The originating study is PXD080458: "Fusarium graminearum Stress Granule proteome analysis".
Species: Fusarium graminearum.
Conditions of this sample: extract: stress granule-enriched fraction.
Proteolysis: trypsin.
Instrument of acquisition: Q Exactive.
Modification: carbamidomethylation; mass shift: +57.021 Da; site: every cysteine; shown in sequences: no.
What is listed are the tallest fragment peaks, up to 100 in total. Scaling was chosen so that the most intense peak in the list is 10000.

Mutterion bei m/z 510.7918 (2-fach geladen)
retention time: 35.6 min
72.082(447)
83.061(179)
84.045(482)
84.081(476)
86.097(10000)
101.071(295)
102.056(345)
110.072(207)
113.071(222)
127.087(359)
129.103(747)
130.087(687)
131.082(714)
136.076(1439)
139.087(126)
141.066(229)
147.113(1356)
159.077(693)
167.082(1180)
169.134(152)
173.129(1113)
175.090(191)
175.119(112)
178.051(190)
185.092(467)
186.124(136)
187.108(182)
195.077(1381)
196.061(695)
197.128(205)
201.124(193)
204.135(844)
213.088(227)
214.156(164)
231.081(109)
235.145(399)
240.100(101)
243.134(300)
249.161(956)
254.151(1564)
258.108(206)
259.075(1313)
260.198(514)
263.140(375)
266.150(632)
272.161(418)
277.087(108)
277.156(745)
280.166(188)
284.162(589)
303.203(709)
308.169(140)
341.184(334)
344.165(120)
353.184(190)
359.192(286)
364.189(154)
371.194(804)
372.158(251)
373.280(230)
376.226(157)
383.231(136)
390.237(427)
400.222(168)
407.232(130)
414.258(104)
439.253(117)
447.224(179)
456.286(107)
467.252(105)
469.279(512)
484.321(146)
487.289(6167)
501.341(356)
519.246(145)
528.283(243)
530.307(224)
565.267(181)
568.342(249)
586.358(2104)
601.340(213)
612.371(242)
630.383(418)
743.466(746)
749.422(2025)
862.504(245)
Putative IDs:
1. ASIYVPSVGK - 0.99
PTMs: none
Molecular formula: C47H77N11O14
Monoisotopic mass: 1019.5651 Da
Share of listed intensity explained: 75%
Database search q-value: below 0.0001
Measured neutral mass: 1019.569 Da
Residues whose order the peaks leave open: A1-S2
Fragment annotation: 147.11: y1 | 204.14: y2 | 303.20: y3 | 390.24: y4 | 487.29: y5 | 586.36: y6 | 749.42: y7 | 862.50: y8 | 159.08: b2 | 272.16: b3 | 129.10: y1-H2O | 130.09: y1-NH3 | 186.12: y2-H2O | 187.11: y2-NH3 | 469.28: y5-H2O | 235.15: y5-H2O 2+ | 568.34: y6-H2O | 141.07: b2-H2O | 254.15: b3-H2O | 131.08: a2 | 167.08: int PS-H2O | 169.13: int VP-CO | 173.13: int SI-CO | 185.09: int PS | 197.13: int VP | 201.12: int SI | 249.16: int IY-CO | 263.14: int YV | 266.15: int VPS-H2O | 277.16: int IY | 284.16: int VPS | 341.18: int PSVG | 364.19: int SIY | 376.23: int IYV | 383.23: int VPSV | 447.22: int YVPS | 72.08: V immonium | 84.08: K-NH3 immonium | 86.10: L/I immonium | 136.08: Y immonium
Likely interfering peptide: EM[+15.9949]LEQIIK (2+, m/z 510.28): 260.20: y2 | 277.09: b2 | 373.28: y3 | 501.34: y4 | 630.38: y5 | 743.47: y6